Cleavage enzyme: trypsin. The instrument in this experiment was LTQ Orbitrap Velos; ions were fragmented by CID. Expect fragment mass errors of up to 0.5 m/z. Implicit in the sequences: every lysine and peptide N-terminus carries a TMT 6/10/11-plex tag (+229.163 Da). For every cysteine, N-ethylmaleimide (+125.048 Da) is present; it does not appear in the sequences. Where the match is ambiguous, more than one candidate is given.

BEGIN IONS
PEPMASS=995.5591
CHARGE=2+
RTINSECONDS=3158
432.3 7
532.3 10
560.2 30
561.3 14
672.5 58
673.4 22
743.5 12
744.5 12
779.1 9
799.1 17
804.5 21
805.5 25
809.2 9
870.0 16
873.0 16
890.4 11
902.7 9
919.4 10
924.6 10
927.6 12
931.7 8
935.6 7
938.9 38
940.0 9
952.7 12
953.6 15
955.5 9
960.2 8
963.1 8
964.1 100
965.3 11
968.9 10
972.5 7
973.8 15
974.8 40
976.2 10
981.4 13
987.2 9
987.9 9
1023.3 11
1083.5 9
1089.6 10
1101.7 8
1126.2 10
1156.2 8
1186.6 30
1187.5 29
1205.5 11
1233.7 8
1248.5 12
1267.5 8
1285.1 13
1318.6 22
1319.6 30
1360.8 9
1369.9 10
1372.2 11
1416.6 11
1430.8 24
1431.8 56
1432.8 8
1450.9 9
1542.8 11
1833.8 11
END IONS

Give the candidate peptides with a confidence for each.
MAQPFPAQFAPQAK
Probability: 99%

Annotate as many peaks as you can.
b2 (432.3); a3 (532.3); b3 (560.2); b3 isotope (561.3); y4 (672.5); y4 isotope (673.4); y5 (743.5); b5 (804.5); y6 (890.4); b7-NH3 (955.5); b7 (972.5); b8-NH3 (1083.5); y8 (1089.6); y9 (1186.6); b10 (1318.6); y11 (1430.8)

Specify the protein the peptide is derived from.
Isoform 5 of Protein PRRC2C (Prrc2c, Q3TLH4-5), residues 2672 to 2685.

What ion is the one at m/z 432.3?
Identity of m/z 432.3: b2 - the first 2 residues (MA), charge 1+.

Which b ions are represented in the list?
b2, b3, b5, b7 and b10.